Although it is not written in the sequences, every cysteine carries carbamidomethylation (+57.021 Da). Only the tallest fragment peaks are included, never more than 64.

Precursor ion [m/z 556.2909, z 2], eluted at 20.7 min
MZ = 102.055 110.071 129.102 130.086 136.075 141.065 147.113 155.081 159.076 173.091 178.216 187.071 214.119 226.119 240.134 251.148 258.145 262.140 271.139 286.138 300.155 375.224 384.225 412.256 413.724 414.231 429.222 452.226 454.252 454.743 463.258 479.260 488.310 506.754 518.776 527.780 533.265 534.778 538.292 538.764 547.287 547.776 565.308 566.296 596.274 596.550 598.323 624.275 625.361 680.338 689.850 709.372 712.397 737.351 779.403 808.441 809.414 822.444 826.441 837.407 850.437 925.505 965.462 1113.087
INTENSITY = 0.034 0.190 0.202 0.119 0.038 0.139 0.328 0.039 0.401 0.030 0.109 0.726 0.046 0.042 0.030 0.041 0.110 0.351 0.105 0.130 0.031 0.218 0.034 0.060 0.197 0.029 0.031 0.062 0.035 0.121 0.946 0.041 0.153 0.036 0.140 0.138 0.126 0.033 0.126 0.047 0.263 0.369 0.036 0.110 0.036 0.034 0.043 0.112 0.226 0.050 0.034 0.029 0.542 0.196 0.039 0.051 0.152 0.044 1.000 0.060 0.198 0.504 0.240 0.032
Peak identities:
y1	147.113
y2	262.140
y3	375.224
y4	488.310
y5	625.361
y6	712.397
y7	826.441
y7^2	413.724
y8	925.505
y8^2	463.258
y9^2	527.780
b2	187.071
b3	286.138
b6	624.275
b7	737.351
b8	850.437
b9	965.462
y1-H2O	129.102
y1-NH3	130.086
y7-NH3	809.414
y8-H2O^2	454.252
y8-NH3^2	454.743
y9-H2O^2	518.776
a2	159.076
a3	258.145
a6	596.274
a8	822.444
parent-H2O^2	547.287
parent-NH3^2	547.776
VN internal	214.119
HL internal	251.148
NSHL internal	452.226
HLLD internal	479.260
immonium E	102.055
immonium H	110.071
y7^2 M+1	414.231
Candidates: {"GEVNSHLLDK": "near certain, 99%"}
Error: +0.3 ppm
Share of listed intensity explained: 85%
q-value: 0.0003

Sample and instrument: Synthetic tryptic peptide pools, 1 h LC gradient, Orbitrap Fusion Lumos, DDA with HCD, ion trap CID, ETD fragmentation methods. Conditions of this sample: run type: standard; material: synthetic tryptic peptide pool. Ion dissociation was performed by HCD. These are synthetic peptides, not a digest.